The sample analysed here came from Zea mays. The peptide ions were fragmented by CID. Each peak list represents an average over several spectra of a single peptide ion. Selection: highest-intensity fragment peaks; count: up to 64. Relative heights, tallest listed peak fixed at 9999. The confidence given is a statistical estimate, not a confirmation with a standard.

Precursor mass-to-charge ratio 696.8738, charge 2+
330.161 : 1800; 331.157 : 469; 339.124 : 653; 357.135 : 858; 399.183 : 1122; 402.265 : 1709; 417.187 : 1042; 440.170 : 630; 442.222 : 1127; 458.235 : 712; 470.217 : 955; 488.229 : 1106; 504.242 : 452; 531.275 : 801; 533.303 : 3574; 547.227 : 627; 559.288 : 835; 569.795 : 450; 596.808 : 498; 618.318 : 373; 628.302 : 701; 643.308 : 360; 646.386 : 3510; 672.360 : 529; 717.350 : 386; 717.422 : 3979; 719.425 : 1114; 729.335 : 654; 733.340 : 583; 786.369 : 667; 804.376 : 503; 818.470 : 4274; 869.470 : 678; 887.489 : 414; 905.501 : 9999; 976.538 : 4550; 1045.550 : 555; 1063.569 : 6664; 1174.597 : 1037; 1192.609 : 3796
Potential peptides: {"SLESASTAIMAALK": "99%"}
PTMs: none; Molecular formula: C59H105N15O21S; Calculated mass: 1391.7330 Da; Order not fixed by the main ion series: S1-L2, A11-K14
Assigned peaks: 330.161 b3, 331.157 int(ASTA), 399.183 b4-H2O, 402.265 y4, 470.217 b5-H2O, 488.229 b5, 533.303 y5, 596.808 y12++, 646.386 y6, 717.422 y7, 729.335 b8-H2O, 818.470 y8, 887.489 y9-H2O, 905.501 y9, 976.538 y10, 1045.550 y11-H2O, 1063.569 y11, 1174.597 y12-H2O, 1192.609 y12